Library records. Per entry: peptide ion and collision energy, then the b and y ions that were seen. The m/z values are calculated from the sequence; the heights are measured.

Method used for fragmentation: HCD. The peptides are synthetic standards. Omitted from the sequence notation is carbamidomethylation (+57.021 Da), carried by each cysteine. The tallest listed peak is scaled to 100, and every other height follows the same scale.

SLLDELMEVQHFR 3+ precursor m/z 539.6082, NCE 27
	175.119:4 y(1)
	201.123:31 b(2)
	314.207:2 b(3)
	322.187:6 y(2)
	459.246:7 y(3)
	473.732:10 y(7)++
	530.274:13 y(8)++
	587.305:11 y(4)
	594.795:21 y(9)++
	652.309:56 y(10)++
	686.373:9 y(5)
	708.851:100 y(11)++
	765.393:2 y(12)++
	815.416:16 y(6)
	946.456:17 y(7)
	1059.540:4 y(8)

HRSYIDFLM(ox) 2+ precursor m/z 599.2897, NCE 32
	166.053:82 y(1)
	279.137:30 y(2)
	294.167:6 b(2)
	329.177:2 b(5)++
	381.199:1 b(3)
	386.690:46 b(6)++
	426.206:2 y(3)
	460.225:27 b(7)++
	516.767:6 b(8)++
	541.233:1 y(4)
	544.263:6 b(4)
	657.347:10 b(5)
	772.374:100 b(6)
	919.442:64 b(7)
	1032.526:28 b(8)

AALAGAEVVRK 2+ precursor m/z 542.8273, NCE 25
	143.081:11 b(2)
	147.113:5 y(1)
	256.166:64 b(3)
	303.214:8 y(2)
	327.203:27 b(4)
	379.730:9 y(7)++
	384.224:9 b(5)
	402.282:8 y(3)
	415.248:39 y(8)++
	455.261:7 b(6)
	469.775:6 b(10)++
	471.790:94 y(9)++
	501.351:13 y(4)
	507.309:18 y(10)++
	584.304:6 b(7)
	630.393:23 y(5)
	683.372:5 b(8)
	701.430:20 y(6)
	758.452:100 y(7)
	782.441:2 b(9)
	829.489:67 y(8)
	938.542:6 b(10)
	942.573:11 y(9)

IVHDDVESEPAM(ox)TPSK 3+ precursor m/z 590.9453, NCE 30
	147.113:3 y(1)
	234.145:2 y(2)
	290.640:3 b(5)++
	331.198:12 y(3)
	340.174:1 b(6)++
	350.219:7 b(3)
	374.189:96 y(7)++
	404.695:4 b(7)++
	432.245:7 y(4)
	448.211:2 b(8)++
	465.246:3 b(4)
	561.259:1 b(10)++
	579.281:10 y(5)
	580.273:20 b(5)
	650.318:16 y(6)
	679.341:28 b(6)
	747.371:100 y(7)
	808.384:27 b(7)
	876.413:2 y(8)
	895.416:15 b(8)
	963.445:5 y(9)
	1024.458:9 b(9)